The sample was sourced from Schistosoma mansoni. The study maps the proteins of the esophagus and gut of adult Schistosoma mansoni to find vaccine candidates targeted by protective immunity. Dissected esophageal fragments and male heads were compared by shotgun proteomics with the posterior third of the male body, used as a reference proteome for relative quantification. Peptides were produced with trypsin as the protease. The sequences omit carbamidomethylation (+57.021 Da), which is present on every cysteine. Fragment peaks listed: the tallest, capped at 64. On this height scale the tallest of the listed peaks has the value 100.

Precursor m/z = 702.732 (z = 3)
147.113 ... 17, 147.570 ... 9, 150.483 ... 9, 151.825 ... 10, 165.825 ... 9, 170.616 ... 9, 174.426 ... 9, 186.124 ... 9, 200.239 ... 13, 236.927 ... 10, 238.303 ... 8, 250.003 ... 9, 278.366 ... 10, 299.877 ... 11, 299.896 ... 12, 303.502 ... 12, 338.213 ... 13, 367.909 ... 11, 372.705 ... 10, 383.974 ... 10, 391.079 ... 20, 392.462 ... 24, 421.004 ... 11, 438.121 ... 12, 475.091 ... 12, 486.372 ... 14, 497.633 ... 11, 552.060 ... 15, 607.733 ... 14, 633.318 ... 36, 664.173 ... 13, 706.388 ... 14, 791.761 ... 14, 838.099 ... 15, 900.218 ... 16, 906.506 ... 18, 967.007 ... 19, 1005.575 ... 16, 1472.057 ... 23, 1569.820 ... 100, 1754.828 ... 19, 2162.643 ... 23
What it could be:
* IELNHVLSVIELLGSENVK (0.90)
Precursor neutral mass: 2105.174 Da
Order not fixed by the main ion series: I1-V6, L7-S8, I10-L13, G14-V18
Ion assignments: y1 147.113 | y6 633.318 | b6 706.388 | b8 906.506 | b9 1005.575